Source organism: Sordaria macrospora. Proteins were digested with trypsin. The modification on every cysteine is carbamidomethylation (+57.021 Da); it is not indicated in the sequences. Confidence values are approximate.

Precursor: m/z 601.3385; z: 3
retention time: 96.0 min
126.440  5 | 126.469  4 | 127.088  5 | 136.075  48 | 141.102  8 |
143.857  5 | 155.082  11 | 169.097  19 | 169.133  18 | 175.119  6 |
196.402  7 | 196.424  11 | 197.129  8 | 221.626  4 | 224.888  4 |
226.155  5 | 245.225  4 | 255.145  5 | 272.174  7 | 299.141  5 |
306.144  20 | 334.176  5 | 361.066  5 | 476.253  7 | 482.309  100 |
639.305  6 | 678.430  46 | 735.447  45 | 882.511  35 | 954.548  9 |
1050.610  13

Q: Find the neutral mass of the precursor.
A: 1800.994 Da [(m/z − 1.00728) × 3].

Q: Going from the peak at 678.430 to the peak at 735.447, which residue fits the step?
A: Spacing 57.017 -> glycine (G), residue mass 57.021.

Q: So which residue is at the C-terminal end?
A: That is arginine (R).

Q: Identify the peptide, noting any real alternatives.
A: AAYYLGLPAFGPVPLPR
Est. probability: 0.99
Could also be: none close

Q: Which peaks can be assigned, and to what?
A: 175.119: y1, 272.174: y2, 482.309: y4, 678.430: y6, 735.447: y7, 1050.610: y10, 306.144: b3, 255.145: y2-NH3, 127.088: internal GP-CO, 141.102: internal PA-CO, 155.082: internal GP, 169.097: internal PA, 169.133: internal PV-CO, 197.129: internal PV, 334.176: internal YLG, 136.075: Imm-Y

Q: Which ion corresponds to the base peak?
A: m/z 482.309: y4, the last 4 residues (PLPR), charge 1+.

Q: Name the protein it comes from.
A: Small ribosomal subunit protein uS10m (SMACR_08086, A0A8S8ZKK1), residues 132 to 148.

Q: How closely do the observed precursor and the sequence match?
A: The deviation from the calculated m/z of 601.3382 is +0.6 ppm.

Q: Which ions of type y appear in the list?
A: y1, y2, y4, y6, y7 and y10.